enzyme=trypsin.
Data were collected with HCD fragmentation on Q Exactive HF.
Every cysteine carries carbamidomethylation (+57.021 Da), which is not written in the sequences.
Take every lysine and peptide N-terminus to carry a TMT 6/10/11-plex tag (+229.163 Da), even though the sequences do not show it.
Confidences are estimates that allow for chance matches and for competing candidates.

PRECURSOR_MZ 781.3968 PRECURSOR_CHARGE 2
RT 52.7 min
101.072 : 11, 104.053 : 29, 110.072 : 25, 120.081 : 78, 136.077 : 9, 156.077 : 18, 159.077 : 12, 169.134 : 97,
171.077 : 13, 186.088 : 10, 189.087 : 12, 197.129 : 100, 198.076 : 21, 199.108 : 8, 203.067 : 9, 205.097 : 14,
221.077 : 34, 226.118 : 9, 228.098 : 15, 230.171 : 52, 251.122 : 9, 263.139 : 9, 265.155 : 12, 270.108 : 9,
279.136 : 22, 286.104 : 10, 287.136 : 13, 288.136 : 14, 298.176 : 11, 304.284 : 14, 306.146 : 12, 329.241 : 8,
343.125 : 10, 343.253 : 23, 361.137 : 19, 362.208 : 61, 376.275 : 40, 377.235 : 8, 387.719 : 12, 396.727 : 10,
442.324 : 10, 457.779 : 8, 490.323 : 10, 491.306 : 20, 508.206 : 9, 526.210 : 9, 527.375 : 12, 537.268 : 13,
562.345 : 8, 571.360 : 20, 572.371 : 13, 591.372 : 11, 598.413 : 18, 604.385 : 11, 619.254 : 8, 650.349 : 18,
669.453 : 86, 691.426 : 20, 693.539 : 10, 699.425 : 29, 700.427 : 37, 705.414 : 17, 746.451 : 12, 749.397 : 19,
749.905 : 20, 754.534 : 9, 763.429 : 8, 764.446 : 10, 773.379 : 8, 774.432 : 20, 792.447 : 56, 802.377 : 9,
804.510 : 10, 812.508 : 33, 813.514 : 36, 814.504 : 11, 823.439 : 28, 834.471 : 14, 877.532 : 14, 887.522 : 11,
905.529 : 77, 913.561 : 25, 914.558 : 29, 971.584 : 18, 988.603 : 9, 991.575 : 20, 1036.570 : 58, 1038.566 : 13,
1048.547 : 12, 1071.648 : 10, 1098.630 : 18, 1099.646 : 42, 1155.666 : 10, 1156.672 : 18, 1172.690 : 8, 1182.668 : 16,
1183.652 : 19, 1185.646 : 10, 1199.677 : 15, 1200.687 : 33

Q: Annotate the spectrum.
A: 120.081 -> imm. F, 905.529 -> b6+, 1036.570 -> b7+, 792.447 -> b5+, 230.171 -> whole tag, 221.077 -> y2+, 104.053 -> imm. M, 343.253 -> b1+, 774.432 -> b5-H2O+, 361.137 -> y4-H2O+, 705.414 -> b4+, 288.136 -> int(FGT-H2O), 877.532 -> a6+, 306.146 -> int(FGT), 887.522 -> b6-H2O+, 591.372 -> b3+, 490.323 -> b2+, 764.446 -> a5+, 203.067 -> y2-H2O+, 526.210 -> y5+, 508.206 -> y5-H2O+

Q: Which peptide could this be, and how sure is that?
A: IFTNSLMFGTSD [almost certain, 99%]

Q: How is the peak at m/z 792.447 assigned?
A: mz=792.447; ion=b5+; description=the first 5 residues (IFTNS), charge 1+

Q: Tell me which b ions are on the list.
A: b1, b2, b3, b4, b5, b6 and b7.

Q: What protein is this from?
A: Somatotropin (Gh1, P01244), residues 121 to 132.

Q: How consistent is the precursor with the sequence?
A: Taking 781.3921 as the calculated m/z, the error equals +6.0 ppm.